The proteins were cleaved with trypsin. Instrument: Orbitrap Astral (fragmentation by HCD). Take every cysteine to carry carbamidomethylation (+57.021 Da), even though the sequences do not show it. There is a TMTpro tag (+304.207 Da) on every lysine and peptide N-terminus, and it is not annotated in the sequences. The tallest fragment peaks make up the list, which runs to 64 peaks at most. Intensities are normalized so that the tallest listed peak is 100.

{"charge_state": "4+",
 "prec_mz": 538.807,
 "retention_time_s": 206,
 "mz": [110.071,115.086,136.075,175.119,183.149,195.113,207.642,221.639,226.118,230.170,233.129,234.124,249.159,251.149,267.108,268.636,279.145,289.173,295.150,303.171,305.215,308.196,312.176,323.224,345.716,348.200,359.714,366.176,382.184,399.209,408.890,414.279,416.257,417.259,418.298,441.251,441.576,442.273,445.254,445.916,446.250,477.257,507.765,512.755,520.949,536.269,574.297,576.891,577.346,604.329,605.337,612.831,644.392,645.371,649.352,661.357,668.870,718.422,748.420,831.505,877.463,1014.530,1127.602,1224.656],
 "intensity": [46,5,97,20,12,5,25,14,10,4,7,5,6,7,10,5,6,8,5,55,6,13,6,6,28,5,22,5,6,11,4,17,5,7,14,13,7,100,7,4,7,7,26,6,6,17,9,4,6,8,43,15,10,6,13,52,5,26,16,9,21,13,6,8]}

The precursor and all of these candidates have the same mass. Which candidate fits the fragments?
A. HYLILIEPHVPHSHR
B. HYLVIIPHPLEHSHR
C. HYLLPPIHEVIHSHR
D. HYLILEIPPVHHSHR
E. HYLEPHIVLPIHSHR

Candidate C. b and y ions matched: 15 for A, 12 for B, 23 for C, 15 for D and 12 for E.

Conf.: firm
Annotated peaks:
  110.071 immonium H
  136.075 immonium Y
  175.119 y1
  195.113 PP internal
  221.639 b1²⁺
  251.149 IH internal
  267.108 HE internal
  268.636 y4²⁺
  295.150 y2-NH3
  303.171 b2²⁺
  305.215 whole tag
  308.196 LPP internal
  312.176 y2
  348.200 PIH internal
  359.714 b3²⁺
  366.176 HEV internal
  382.184 y3-NH3
  399.209 y3
  408.890 y10³⁺
  414.279 a1
  416.257 b4²⁺
  442.273 b1
  445.254 PPIH internal
  507.765 y8²⁺
  536.269 y4
  574.297 PPIHE internal
  577.346 a2
  605.337 b2
  612.831 y10²⁺
  649.352 y5
  661.357 y11²⁺
  718.422 b3
  748.420 y6
  831.505 b4
  877.463 y7
  1014.530 y8
  1127.602 y9
  1224.656 y10